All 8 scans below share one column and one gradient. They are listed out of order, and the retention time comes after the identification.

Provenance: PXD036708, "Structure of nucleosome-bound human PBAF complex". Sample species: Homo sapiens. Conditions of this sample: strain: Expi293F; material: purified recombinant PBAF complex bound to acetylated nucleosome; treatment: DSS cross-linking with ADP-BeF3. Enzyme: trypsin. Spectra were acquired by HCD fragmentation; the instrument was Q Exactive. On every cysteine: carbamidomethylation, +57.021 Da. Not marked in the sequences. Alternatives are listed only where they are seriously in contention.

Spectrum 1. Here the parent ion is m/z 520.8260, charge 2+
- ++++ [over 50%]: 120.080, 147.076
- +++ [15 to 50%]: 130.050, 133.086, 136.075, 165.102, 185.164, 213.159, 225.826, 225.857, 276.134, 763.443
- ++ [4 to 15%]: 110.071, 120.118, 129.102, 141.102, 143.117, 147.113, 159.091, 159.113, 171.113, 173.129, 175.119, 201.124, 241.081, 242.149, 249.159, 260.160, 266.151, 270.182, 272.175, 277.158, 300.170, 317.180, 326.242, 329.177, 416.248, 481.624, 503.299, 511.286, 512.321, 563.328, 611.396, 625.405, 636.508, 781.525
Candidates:
  VLLWLVGLQ, 0.99
Marked peaks: y1-NH3 (130.050), y1 (147.076), Imm-W (159.091), a2 (185.164), b2 (213.159), y2-H2O (242.149), y2 (260.160), int. LVG (270.182), y3 (317.180), b3 (326.242), y4 (416.248), b4 (512.321), b5 (625.405)
Recorded at 126.5 min

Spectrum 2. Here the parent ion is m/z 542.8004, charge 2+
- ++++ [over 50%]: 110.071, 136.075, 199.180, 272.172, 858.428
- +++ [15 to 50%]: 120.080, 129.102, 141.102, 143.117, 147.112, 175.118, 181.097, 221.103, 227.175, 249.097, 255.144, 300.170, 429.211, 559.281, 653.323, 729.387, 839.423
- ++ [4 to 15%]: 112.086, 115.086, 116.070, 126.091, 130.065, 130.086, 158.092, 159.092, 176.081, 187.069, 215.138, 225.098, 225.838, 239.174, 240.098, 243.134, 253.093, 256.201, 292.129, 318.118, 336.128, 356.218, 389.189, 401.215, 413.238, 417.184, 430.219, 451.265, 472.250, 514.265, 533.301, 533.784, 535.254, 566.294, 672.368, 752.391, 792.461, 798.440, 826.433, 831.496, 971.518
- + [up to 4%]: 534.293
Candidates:
  LIEGLSAEPR, 0.99
Marked peaks: Imm-R-NH3 (112.086), y1-NH3 (158.092), y1 (175.118), a2 (199.180), int. IE-CO (215.138), b2 (227.175), int. IE (243.134), y2-NH3 (255.144), y2 (272.172), b3 (356.218), y3 (401.215), b4 (413.238), y4 (472.250), parent-NH3²⁺ (534.293), y5 (559.281), y6 (672.368), y7 (729.387), y8 (858.428), y9 (971.518)
Recorded at 41.2 min

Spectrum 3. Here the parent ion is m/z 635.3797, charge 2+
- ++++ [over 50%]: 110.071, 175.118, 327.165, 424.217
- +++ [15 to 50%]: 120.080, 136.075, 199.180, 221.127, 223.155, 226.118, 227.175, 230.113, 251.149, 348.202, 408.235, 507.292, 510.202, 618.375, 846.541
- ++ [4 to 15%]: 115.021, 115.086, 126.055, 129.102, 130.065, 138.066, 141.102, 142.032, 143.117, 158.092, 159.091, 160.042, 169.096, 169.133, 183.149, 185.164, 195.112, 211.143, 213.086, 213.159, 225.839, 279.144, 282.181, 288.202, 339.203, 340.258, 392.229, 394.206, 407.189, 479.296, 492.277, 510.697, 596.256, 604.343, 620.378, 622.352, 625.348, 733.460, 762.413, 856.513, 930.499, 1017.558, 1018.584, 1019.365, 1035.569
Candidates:
  LILPAPQIPPPN, 0.99
Marked peaks: a2 (199.180), y2-NH3 (213.086), b2 (227.175), y2 (230.113), int. LPA (282.181), y3 (327.165), int. PQI (339.203), b3 (340.258), int. PAPQ (394.206), y4-NH3 (407.189), y4 (424.217), int. PAPQI (507.292), int. PAPQIP (604.343), b7 (733.460), y7 (762.413), b8 (846.541), y9 (930.499)
Recorded at 98.0 min

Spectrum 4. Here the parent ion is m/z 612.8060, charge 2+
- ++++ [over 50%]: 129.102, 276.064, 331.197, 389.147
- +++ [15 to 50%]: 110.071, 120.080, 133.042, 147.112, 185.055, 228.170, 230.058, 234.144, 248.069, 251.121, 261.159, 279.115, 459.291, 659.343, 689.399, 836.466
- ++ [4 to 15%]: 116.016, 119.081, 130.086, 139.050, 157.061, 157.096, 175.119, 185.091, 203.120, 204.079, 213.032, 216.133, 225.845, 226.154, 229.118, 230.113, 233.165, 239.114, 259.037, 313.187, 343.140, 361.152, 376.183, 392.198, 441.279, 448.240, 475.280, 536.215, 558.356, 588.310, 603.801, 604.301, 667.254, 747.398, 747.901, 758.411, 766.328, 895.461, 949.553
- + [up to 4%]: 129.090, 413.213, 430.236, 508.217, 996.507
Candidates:
  CDLFMVKPSK, 0.99
Marked peaks: Imm-F (120.080), y1-H2O (129.102), y1-NH3 (130.086), a1 (133.042), y1 (147.112), int. PS-CO (157.096), int. PS (185.091), y2-H2O (216.133), int. KP (226.154), int. VK (228.170), int. DL (229.118), int. LF-CO (233.165), y2 (234.144), a2 (248.069), int. FM-CO (251.121), int. LF (261.159), b2 (276.064), int. FM (279.115), y3-H2O (313.187), y3 (331.197), a3 (361.152), int. DLF (376.183), b3 (389.147), int. LFM (392.198), y4-H2O (441.279), y4 (459.291), y8²⁺ (475.280), b4 (536.215), y5 (558.356), parent-H2O²⁺ (603.801), parent-H2O²⁺+i (604.301), b5 (667.254), y6 (689.399), b6 (766.328), y7 (836.466), y8 (949.553)
Recorded at 48.9 min

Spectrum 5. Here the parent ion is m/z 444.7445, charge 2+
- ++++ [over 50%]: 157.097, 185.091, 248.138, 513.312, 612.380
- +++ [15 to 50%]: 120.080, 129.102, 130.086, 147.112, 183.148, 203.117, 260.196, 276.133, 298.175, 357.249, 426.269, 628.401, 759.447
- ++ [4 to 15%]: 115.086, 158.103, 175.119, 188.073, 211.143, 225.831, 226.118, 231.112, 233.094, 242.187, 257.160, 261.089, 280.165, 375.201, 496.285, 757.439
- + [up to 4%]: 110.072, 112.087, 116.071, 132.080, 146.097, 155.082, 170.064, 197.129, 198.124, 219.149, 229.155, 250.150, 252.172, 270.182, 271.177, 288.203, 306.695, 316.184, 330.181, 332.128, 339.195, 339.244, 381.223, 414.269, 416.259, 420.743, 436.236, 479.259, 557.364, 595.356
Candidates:
  MEAISPLK, 0.99
Marked peaks: y1-H2O (129.102), y1-NH3 (130.086), y1 (147.112), a2 (233.094), y2-H2O (242.187), y2 (260.196), b2 (261.089), y5-H2O²⁺ (270.182), int. ISP-H2O (280.165), int. ISP (298.175), b3 (332.128), y3 (357.249), y4-H2O (426.269), parent-NH3²⁺ (436.236), y5 (557.364), y6 (628.401), y7 (757.439)
Recorded at 45.3 min

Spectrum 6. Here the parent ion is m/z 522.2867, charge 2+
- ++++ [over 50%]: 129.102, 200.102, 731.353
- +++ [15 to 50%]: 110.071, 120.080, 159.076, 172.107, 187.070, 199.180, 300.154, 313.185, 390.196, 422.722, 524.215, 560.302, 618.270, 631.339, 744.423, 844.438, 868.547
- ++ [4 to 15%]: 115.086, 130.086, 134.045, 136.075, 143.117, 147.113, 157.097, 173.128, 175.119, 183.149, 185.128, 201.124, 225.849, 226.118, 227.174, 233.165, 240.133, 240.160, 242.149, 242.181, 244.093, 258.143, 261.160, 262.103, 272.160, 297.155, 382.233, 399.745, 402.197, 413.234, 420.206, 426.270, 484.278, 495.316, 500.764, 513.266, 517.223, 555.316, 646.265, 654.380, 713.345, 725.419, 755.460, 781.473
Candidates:
  DALLAGLKQD, 0.99
Marked peaks: y1 (134.045), a2 (159.076), b2 (187.070), int. LAG (242.149), y2-H2O (244.093), y2 (262.103), a3 (272.160), b3 (300.154), y3 (390.196), b4 (413.234), b5 (484.278), y5 (560.302), y6 (631.339), b7 (654.380), y7 (744.423)
Recorded at 59.8 min

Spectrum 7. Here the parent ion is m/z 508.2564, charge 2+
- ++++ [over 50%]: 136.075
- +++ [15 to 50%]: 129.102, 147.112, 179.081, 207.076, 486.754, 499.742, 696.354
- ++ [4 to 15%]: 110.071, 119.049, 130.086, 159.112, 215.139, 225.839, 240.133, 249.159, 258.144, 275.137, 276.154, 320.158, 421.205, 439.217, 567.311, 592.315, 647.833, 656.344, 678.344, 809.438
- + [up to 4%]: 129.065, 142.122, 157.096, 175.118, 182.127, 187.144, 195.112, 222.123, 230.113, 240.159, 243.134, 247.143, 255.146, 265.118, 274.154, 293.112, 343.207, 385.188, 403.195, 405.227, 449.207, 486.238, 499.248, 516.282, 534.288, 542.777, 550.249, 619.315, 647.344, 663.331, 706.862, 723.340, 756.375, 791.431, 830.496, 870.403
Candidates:
  [Carbamyl]-YLEKYEK, 0.90
Marked peaks: y1-H2O (129.102), y1-NH3 (130.086), Imm-Y (136.075), y1 (147.112), a1 (179.081), b1 (207.076), int. LE-CO (215.139), int. LE (243.134), y2-H2O (258.144), int. YE-CO (265.118), y2 (276.154), int. YE (293.112), b2 (320.158), y6²⁺ (405.227), a3 (421.205), y3 (439.217), b3 (449.207), parent-H2O²⁺ (499.248), parent-NH3²⁺ (499.742), int. LEKY (534.288), int. EKYE (550.249), y4 (567.311), y5-H2O (678.344), y5 (696.354), y6-H2O (791.431), y6 (809.438)
Recorded at 36.5 min

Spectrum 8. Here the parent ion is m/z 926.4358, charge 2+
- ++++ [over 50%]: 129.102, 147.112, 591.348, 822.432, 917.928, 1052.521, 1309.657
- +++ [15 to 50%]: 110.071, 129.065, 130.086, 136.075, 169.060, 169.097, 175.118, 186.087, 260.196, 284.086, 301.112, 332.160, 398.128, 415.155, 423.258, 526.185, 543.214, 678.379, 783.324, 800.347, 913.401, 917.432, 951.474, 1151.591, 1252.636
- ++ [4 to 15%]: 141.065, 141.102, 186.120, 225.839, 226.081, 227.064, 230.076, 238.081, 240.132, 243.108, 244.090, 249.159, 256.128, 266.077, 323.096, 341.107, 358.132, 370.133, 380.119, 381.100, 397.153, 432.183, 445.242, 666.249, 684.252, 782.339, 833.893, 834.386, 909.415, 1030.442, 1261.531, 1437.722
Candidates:
  GQDNQGTVTEGSSPAYLK, 0.99
Marked peaks: y1-H2O (129.102), y1-NH3 (130.086), Imm-Y (136.075), int. PA-CO (141.102), y1 (147.112), b2-NH3 (169.060), int. PA (169.097), b2 (186.087), int. DN (230.076), int. NQ (243.108), int. QD (244.090), int. SPA (256.128), y2 (260.196), b3-NH3 (284.086), b3 (301.112), int. PAY (332.160), int. QDN (358.132), b4-NH3 (398.128), b4 (415.155), y3 (423.258), int. PAYL (445.242), b5-NH3 (526.185), b5 (543.214), y5 (591.348), y6 (678.379), b7-NH3 (684.252), b8-H2O (782.339), b8-NH3 (783.324), b8 (800.347), y8 (822.432), y16²⁺ (833.893), parent-H2O²⁺ (917.432), parent-NH3²⁺ (917.928), y9 (951.474), b10 (1030.442), y10 (1052.521), y11 (1151.591), y12 (1252.636), b13 (1261.531), y13 (1309.657), y14 (1437.722)
Recorded at 33.6 min